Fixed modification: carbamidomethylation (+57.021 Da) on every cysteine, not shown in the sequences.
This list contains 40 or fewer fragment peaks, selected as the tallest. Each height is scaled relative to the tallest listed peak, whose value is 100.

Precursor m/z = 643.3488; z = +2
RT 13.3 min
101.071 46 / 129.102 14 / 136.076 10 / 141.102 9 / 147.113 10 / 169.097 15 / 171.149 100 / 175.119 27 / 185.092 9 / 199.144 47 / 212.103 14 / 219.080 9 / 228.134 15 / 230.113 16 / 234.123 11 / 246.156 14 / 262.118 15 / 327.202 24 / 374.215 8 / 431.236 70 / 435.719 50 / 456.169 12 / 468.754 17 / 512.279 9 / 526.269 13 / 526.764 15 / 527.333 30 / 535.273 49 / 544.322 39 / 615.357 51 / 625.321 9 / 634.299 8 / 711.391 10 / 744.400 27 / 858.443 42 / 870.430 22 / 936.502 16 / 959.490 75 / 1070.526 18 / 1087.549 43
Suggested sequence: VVQTNEALGQAR
Reliability: 99%
Mods: none
Chemical formula: C53H92N18O19
Precursor error: +3.4 ppm
Backbone bonds with an ion: 10 of 11
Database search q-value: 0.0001
Measured neutral mass: 1284.683 Da
Residues the ladder does not order: none
Peak labels: 101.071 = Imm-Q; 171.149 = a2; 175.119 = y1; 199.144 = b2; 212.103 = QT-H2O internal; 228.134 = VQ internal; 230.113 = QT internal; 246.156 = y2; 327.202 = b3; 374.215 = y3; 431.236 = y4; 535.273 = y10-H2O²⁺; 544.322 = y5; 615.357 = y6; 744.400 = y7; 858.443 = y8; 959.490 = y9; 1070.526 = y10-NH3; 1087.549 = y10

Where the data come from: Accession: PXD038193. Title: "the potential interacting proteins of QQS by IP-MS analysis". Sample species: Arabidopsis thaliana. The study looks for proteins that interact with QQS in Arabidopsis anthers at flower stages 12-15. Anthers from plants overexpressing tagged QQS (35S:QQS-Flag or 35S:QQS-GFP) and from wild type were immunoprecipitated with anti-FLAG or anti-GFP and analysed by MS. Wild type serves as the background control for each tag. Experimental condition: material: anthers; time: flower stage 12-15; genotype: wild type; extract: anti-FLAG immunoprecipitation. Proteolysis was carried out with trypsin. The instrument in this experiment was LTQ; ions were fragmented by HCD.